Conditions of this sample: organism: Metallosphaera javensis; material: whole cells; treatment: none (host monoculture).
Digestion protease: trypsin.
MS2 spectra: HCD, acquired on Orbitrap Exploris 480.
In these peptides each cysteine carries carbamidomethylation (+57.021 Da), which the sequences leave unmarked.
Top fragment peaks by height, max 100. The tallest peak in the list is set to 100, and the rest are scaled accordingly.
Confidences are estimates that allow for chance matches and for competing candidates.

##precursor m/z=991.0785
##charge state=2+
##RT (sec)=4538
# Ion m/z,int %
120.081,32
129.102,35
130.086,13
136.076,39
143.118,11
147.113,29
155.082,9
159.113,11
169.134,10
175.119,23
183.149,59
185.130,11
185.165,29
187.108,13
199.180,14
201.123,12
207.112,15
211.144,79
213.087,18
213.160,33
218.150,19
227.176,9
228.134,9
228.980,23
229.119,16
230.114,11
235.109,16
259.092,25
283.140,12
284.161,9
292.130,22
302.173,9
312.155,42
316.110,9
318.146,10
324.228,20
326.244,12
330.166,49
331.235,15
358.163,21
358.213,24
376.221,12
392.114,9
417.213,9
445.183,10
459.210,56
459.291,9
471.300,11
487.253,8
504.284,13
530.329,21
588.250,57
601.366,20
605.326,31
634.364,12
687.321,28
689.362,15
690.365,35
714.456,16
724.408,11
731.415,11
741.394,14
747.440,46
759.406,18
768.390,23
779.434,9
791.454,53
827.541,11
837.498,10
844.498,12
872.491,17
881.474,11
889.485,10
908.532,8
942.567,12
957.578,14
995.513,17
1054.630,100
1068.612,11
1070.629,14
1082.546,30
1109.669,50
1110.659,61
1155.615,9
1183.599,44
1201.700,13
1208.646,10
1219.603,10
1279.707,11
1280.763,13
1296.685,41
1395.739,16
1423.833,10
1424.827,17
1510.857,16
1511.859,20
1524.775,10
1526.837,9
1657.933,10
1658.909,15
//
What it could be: {"LPIFSGSGLPANILAAQIAK": "almost certain"}
Molecular formula: C92H153N23O25; Calculated mass: 1980.1408 Da; Precursor mass error: +0.8 ppm; Explained intensity: 30%; Order taken from the database: L1-P2, G6-G8, P10-N12
Peak assignments:
* 211.14 = b2
* 183.15 = a2
* 1109.67 = y11
* 129.10 = y1-H2O
* 120.08 = immonium F
* 147.11 = y1
* 358.21 = int(PIF)
* 292.13 = int(FSG)
* 530.33 = y5
* 324.23 = b3
* 1511.86 = y16 13C
* 601.37 = y6
* 218.15 = y2
* 759.41 = b8
* 872.49 = b9
* 714.46 = y7
* 1510.86 = y16
* 331.24 = y3
* 741.39 = b8-H2O
* 130.09 = y1-NH3
* 844.50 = a9
* 201.12 = y2-NH3
* 283.14 = int(PAN)
* 731.42 = a8
* 471.30 = b4
* 827.54 = y8
* 1657.93 = y17
* 1423.83 = y15
* 459.29 = y4